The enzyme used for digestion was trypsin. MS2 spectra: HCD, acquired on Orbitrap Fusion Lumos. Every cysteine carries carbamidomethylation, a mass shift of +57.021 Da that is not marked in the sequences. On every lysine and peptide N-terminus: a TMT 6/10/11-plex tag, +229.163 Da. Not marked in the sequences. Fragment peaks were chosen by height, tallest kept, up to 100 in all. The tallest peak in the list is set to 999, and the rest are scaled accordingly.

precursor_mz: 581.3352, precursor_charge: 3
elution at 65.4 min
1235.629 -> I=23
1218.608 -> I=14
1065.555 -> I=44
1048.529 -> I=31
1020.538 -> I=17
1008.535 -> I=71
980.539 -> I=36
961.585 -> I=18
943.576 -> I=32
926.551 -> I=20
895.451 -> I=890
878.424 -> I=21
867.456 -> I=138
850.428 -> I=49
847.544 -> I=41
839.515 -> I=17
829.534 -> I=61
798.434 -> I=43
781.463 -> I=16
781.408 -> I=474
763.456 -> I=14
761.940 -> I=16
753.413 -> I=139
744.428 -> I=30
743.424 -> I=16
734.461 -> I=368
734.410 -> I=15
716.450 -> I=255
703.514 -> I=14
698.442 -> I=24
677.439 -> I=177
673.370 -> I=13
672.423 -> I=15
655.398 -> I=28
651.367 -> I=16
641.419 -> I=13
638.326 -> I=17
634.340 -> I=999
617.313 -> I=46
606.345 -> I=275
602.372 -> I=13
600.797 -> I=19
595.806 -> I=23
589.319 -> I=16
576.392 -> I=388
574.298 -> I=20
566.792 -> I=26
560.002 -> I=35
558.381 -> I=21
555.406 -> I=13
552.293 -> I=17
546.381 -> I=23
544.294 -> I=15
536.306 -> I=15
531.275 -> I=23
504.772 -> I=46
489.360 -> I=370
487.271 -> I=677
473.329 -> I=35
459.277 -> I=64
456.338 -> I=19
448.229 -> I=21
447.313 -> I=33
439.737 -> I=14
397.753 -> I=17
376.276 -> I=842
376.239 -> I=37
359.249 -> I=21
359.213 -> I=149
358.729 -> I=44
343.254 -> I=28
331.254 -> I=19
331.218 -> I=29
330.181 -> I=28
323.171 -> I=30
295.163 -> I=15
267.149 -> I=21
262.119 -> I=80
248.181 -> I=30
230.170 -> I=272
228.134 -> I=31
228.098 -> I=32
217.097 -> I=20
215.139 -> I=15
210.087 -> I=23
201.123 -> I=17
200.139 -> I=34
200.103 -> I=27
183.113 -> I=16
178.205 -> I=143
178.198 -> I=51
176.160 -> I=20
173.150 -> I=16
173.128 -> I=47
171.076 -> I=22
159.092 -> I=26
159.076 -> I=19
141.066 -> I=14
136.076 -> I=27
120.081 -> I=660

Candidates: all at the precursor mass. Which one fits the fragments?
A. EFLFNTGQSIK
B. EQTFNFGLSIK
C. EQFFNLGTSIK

Chosen: C (EQFFNLGTSIK). Matched b and y ions: 4 for A, 5 for B and 14 for C.

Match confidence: 99%
Matched peaks: 120.081 = F immonium; 141.066 = GT-H2O internal; 159.076 = GT internal; 173.128 = SI-CO internal; 183.113 = SI-H2O internal; 200.139 = NL-CO internal; 201.123 = SI internal; 228.134 = NL internal; 230.170 = whole tag; 262.119 = FN internal; 331.218 = a1; 358.729 = y5-H2O^2; 359.213 = b1; 359.249 = y1-NH3; 376.276 = y1; 459.277 = a2; 487.271 = b2; 489.360 = y2; 558.381 = y3-H2O; 576.392 = y3; 606.345 = a3; 617.313 = b3-NH3; 634.340 = b3; 677.439 = y4; 716.450 = y5-H2O; 734.461 = y5; 753.413 = a4; 781.408 = b4; 829.534 = y6-H2O; 847.544 = y6; 867.456 = a5; 878.424 = b5-NH3; 895.451 = b5; 943.576 = y7-H2O; 961.585 = y7; 980.539 = a6; 1008.535 = b6; 1048.529 = b7-NH3; 1065.555 = b7; 1235.629 = b9-H2O